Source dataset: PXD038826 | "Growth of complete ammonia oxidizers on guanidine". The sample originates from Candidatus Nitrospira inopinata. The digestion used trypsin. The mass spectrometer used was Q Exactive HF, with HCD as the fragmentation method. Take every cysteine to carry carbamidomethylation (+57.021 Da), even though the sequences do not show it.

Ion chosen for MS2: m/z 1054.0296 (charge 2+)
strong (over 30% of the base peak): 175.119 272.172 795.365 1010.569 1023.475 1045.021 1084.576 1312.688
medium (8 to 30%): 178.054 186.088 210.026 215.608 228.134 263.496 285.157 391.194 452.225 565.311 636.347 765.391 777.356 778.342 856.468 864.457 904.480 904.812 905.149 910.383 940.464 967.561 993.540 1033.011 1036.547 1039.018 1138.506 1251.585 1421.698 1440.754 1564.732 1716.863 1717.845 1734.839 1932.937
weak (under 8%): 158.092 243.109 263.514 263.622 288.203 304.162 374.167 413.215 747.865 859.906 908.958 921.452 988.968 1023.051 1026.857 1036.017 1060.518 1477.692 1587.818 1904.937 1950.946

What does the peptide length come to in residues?
18 residues long.

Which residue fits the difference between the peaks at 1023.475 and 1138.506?
The difference is 115.031, which corresponds to aspartate (D), residue mass 115.027.

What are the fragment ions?
175.119 (y1); 304.162 (y2); 391.194 (y3); 795.365 (y6); 1023.475 (y8); 1138.506 (y9); 1251.585 (y10); 747.865 (y12^2); 940.464 (y16^2); 228.134 (b2); 413.215 (b4); 856.468 (b8); 1084.576 (b10); 1312.688 (b12); 1440.754 (b13); 1587.818 (b14); 1716.863 (b15); 1932.937 (b17); 158.092 (y1-17); 374.167 (y3-17); 777.356 (y6-18); 778.342 (y6-17); 1477.692 (y12-17); 1564.732 (y13-17); 1734.839 (y15-17); 988.968 (y17-17^2); 1904.937 (a17); 1045.021 (parent-18^2); 186.088 (internal QG); 243.109 (internal NQ)

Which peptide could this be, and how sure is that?
#1 LNQGLSSRLDLDQFESER, confident, 99%

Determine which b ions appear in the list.
b2, b4, b8, b10, b12, b13, b14, b15 and b17.

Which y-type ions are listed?
y1, y2, y3, y6, y8, y9, y10, y12 and y16.